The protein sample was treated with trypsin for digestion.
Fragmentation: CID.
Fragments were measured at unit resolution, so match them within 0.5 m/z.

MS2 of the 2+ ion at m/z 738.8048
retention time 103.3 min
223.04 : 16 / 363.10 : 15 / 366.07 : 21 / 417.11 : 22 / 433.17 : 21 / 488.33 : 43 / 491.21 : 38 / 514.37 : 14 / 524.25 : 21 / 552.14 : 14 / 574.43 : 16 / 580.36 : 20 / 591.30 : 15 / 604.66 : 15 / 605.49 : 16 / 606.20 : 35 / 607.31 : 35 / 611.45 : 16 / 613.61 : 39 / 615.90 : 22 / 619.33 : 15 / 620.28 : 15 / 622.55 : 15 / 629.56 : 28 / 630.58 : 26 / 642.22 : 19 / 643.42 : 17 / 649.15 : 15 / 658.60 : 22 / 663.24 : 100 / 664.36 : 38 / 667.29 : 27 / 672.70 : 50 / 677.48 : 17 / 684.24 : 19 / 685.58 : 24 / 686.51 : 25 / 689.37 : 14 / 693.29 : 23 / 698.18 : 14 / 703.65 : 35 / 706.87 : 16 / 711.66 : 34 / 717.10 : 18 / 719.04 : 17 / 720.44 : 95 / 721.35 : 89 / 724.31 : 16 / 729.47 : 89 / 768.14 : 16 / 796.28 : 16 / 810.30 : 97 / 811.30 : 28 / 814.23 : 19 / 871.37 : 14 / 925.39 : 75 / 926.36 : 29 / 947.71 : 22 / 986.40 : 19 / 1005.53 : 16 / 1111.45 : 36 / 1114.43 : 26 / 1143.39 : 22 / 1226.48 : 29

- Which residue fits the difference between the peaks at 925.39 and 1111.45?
  Taking the difference yields 186.06, in agreement with tryptophan (W), residue mass 186.08.

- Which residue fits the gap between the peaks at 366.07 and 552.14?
  The match is tryptophan (W): gap 186.07, residue mass 186.08.

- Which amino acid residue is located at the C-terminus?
  R, arginine.

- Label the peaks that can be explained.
  - 223.04: a2
- 363.10: y3
- 366.07: b3
- 491.21: y5
- 524.25: a4
- 552.14: b4
- 606.20: y6
- 613.61: y11++
- 649.15: b5-H2O
- 663.24: y7
- 664.36: y7 13C
- 667.29: b5
- 729.47: precursor-H2O++
- 796.28: b6-H2O
- 810.30: y8
- 811.30: y8 13C
- 814.23: b6
- 871.37: b7
- 925.39: y9
- 926.36: y9 13C
- 986.40: b8
- 1111.45: y10
- 1114.43: b10
- 1226.48: y11

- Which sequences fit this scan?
    SYDWDFGDGATSR | 99%

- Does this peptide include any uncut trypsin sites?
  Count: 0.

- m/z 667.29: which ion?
  m/z 667.29, ion b5, the first 5 residues (SYDWD), charge 1+.

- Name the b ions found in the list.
  b3, b4, b5, b6, b7, b8 and b10.